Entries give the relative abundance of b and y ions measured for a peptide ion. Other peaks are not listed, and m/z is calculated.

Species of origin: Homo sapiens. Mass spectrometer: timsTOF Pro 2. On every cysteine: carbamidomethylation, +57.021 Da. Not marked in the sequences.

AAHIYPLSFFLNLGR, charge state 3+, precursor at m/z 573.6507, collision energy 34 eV
280.140 (1847) <b3>
345.224 (2184) <y3>
393.224 (620) <b4>
427.232 (1254) <b8^2>
459.267 (3127) <y4>
556.288 (4758) <b5>
572.352 (10000) <y5>
582.332 (728) <y10^2>
653.341 (1442) <b6>
719.420 (5552) <y6>
720.406 (620) <y12^2>
766.425 (714) <b7>
853.457 (822) <b8>
866.488 (2588) <y7>
953.520 (2211) <y8>
1000.525 (916) <b9>
1066.604 (741) <y9>
1147.594 (1024) <b10>

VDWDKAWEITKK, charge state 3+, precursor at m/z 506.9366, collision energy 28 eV
376.255 (3901) <y3>
489.340 (5122) <y4>
502.300 (4194) <y8^2>
515.735 (5024) <b8^2>
559.814 (5952) <y9^2>
618.382 (6929) <y5>
652.854 (9023) <y10^2>
686.848 (6782) <b11^2>
710.367 (10000) <y11^2>
804.461 (488) <y6>
875.499 (1708) <y7>
901.420 (536) <b7>
1003.594 (2683) <y8>
1118.620 (2781) <y9>

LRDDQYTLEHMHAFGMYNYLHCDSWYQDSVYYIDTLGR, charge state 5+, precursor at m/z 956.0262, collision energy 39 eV
446.272 (4944) <y4>
561.299 (9448) <y5>
674.383 (9121) <y6>
837.446 (7690) <y7>
1000.510 (8130) <y8>
1070.968 (10000) <y17^2>
1111.991 (6484) <b18^2>
1429.696 (3845) <y12>
1456.123 (8901) <b23^2>

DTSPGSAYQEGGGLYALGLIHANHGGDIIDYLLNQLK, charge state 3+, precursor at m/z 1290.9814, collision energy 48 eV
616.257 (9092) <b7>
779.321 (3865) <b8>
907.379 (6934) <b9>
1006.557 (5908) <y8>
1036.422 (5566) <b10>
1102.595 (10000) <y20^2>
1159.137 (7388) <y21^2>
1234.085 (8521) <b25^2>

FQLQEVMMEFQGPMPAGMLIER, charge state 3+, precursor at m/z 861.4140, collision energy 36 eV
276.134 (10000) <b2>
304.162 (5493) <y2>
417.246 (2957) <y3>
443.744 (7256) <y8^2>
517.277 (5493) <b4>
530.330 (5493) <y4>
586.302 (5845) <y11^2>
646.320 (7256) <b5>
718.392 (4858) <y6>
723.865 (7886) <y13^2>
745.388 (3943) <b6>
788.387 (6406) <y14^2>
876.428 (3521) <b7>
886.482 (4719) <y8>
968.961 (5283) <y17^2>
1007.469 (2253) <b8>
1017.522 (3804) <y9>
1097.512 (7466) <y19^2>
1114.575 (2324) <y10>
1136.511 (6973) <b9>
1154.054 (4719) <y20^2>
1171.596 (2253) <y11>
1283.580 (5210) <b10>
1299.655 (634) <y12>
1468.660 (3098) <b12>

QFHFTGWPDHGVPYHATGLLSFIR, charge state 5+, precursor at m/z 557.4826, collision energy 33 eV
288.203 (10000) <y2>
413.193 (5571) <b3>
435.271 (3281) <y3>
452.709 (4268) <b7^2>
522.303 (4705) <y4>
557.822 (2610) <y10^2>
627.278 (3833) <b10^2>
635.388 (3875) <y5>
661.309 (3479) <b5>
687.880 (4072) <y12^2>
705.323 (3557) <b12^2>
718.331 (1383) <b6>
737.414 (3479) <y13^2>
748.472 (3003) <y6>
765.925 (3914) <y14^2>
805.493 (1581) <y7>
835.381 (2372) <b14^2>
904.410 (2095) <b7>
906.541 (4309) <y8>
977.578 (2568) <y9>
1001.463 (3044) <b8>
1018.464 (2964) <b18^2>
1114.637 (3320) <y10>
1409.639 (356) <b12>